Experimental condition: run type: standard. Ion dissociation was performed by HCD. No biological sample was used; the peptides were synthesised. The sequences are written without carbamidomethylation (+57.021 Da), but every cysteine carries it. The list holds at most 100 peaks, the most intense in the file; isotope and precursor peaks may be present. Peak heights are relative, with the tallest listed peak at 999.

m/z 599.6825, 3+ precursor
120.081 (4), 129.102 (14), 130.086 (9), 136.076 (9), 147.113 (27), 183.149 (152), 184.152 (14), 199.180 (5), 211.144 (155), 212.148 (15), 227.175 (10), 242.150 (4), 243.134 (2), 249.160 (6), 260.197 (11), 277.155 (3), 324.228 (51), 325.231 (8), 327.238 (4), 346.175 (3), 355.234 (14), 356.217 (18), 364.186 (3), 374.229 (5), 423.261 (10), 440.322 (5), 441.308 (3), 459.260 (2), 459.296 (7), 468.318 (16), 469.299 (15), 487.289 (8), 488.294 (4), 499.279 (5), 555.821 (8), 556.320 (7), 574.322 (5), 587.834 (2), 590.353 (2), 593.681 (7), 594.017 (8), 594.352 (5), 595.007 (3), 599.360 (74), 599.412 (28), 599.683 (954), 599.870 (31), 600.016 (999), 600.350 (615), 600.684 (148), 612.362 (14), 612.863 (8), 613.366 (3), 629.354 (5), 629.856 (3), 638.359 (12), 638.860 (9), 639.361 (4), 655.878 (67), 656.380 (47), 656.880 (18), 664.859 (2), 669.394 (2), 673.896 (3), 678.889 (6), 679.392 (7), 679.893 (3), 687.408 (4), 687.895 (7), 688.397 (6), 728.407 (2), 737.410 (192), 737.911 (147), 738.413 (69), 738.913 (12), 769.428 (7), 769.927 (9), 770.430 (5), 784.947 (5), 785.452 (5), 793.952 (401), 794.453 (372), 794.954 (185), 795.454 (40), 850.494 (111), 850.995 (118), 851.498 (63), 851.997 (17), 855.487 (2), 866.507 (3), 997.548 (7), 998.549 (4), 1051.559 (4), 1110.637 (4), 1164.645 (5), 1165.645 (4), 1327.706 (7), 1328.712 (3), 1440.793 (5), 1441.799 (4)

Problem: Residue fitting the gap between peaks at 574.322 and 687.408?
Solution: The observed gap, 113.086, agrees with the residue mass of leucine or isoleucine (L/I), 113.084.

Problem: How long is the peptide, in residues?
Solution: 15 residues in total.

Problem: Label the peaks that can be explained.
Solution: y1 = 147.11; y2 = 260.20; y3 = 423.26; y7 = 866.51; y8 = 997.55; y8^2+ = 499.28; y9 = 1110.64; y9^2+ = 555.82; y10^2+ = 612.36; y11^2+ = 655.88; y12^2+ = 737.41; y13^2+ = 793.95; y14^2+ = 850.49; b2 = 211.14; b3 = 324.23; b4 = 487.29; b5 = 574.32; b6 = 687.41; b10^2+ = 587.83; b11^2+ = 638.36; b12^2+ = 687.90; b13^2+ = 769.43; y1-H2O = 129.10; y1-NH3 = 130.09; y12-H2O^2+ = 728.41; y13-H2O^2+ = 784.95; b6-H2O = 669.39; b11-H2O^2+ = 629.35; b12-H2O^2+ = 678.89; a2 = 183.15; a4 = 459.30; prec-H2O^3+ = 593.68; prec^3+ = 599.68; internal LL-CO = 199.18; internal LL = 227.18; internal LY-CO = 249.16; internal LY = 277.16; internal LYS-H2O = 346.18; internal LYS = 364.19; immonium Y = 136.08; a2 13C = 184.15; b2 13C = 212.15; b3 13C = 325.23; b4 13C = 488.29; y9^2+ 13C = 556.32; prec-H2O^3+ 13C = 594.02; prec-H2O^3+ 13C2 = 594.35; prec^3+ 13C = 600.02; prec^3+ 13C2 = 600.35; prec^3+ 13C3 = 600.68; y10^2+ 13C = 612.86; y10^2+ 13C2 = 613.37; b11-H2O^2+ 13C = 629.86; b11^2+ 13C = 638.86; b11^2+ 13C2 = 639.36; y11^2+ 13C = 656.38; y11^2+ 13C2 = 656.88; b12-H2O^2+ 13C = 679.39; b12-H2O^2+ 13C2 = 679.89; b12^2+ 13C = 688.40; y12^2+ 13C = 737.91; y12^2+ 13C2 = 738.41; y12^2+ 13C3 = 738.91; b13^2+ 13C = 769.93; b13^2+ 13C2 = 770.43; y13-H2O^2+ 13C = 785.45; y13^2+ 13C = 794.45; y13^2+ 13C2 = 794.95; y13^2+ 13C3 = 795.45; y14^2+ 13C = 851.00; y14^2+ 13C2 = 851.50; y14^2+ 13C3 = 852.00; y8 13C = 998.55

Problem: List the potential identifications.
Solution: PLLYSLIMSRTVYLK
Confidence: very high

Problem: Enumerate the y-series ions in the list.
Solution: y1, y2, y3, y7, y8, y9, y10, y11, y12, y13 and y14.

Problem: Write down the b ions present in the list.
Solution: b2, b3, b4, b5, b6, b10, b11, b12 and b13.